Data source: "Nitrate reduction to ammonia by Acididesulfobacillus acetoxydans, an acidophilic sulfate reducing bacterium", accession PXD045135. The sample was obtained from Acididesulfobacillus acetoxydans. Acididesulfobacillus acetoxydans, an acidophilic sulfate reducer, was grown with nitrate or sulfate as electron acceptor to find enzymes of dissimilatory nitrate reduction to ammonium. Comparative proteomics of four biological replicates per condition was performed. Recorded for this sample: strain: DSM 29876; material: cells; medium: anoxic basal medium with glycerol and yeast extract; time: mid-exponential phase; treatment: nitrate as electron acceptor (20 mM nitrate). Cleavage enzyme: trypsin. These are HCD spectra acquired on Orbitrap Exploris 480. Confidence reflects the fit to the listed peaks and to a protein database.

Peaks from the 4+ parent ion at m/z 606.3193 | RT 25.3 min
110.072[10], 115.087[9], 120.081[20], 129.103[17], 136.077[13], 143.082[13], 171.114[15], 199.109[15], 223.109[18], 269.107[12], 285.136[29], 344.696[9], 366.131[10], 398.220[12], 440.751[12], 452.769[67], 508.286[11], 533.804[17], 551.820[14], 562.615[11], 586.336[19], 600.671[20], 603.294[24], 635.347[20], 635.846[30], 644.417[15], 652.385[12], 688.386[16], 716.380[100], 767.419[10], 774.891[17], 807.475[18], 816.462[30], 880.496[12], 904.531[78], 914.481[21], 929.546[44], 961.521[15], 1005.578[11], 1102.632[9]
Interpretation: AAAEAGSFAPMKPELAPLAESVHK
How sure: 60%
Peak labels:
110.072	H immonium
115.087	a2
120.081	F immonium
129.103	y1-H2O
143.082	b2
440.751	y8²⁺
880.496	y8